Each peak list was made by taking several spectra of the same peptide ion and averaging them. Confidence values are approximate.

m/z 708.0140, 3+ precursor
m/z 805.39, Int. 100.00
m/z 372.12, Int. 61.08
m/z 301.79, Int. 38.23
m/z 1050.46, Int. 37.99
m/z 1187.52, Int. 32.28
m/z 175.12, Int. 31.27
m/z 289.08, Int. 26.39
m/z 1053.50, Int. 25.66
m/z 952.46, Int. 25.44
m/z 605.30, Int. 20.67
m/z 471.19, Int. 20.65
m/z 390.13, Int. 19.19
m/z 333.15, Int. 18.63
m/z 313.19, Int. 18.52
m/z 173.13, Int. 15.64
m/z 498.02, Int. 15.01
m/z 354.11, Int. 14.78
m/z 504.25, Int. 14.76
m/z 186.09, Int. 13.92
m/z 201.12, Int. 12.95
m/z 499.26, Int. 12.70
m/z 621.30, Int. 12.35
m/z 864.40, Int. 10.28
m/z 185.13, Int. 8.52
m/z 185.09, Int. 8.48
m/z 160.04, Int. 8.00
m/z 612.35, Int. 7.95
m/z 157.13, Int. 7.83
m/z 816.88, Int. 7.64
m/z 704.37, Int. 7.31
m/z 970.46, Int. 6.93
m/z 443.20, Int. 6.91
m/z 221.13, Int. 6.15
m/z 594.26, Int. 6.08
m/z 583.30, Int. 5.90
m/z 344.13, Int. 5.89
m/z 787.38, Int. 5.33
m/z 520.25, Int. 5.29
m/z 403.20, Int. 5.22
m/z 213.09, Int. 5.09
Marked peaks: 175.12 -> y1 | 520.25 -> y4 | 621.30 -> y5 | 805.39 -> y7 | 403.20 -> y7++ | 952.46 -> y8 | 1053.50 -> y9 | 185.13 -> b2 | 313.19 -> b3 | 499.26 -> b4 | 612.35 -> b5 | 970.46 -> b8 | 787.38 -> y7-H2O | 157.13 -> a2
Best match: LAQWIEDNVTFPSTMVDR
Estimated confidence: firm, 99%
Modifications: none
Molecular formula: C94H144N24O30S
Calculated mass: 2121.0201 Da
Share of listed intensity explained: 38%
Cleavages seen: 11 of 17
Protein's organism: Escherichia coli
Stretches of unproven order: L1-A2, E6-N8, P12-S13, M15-D17

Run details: Sample source (organism): Escherichia coli. Fragmentation type: HCD.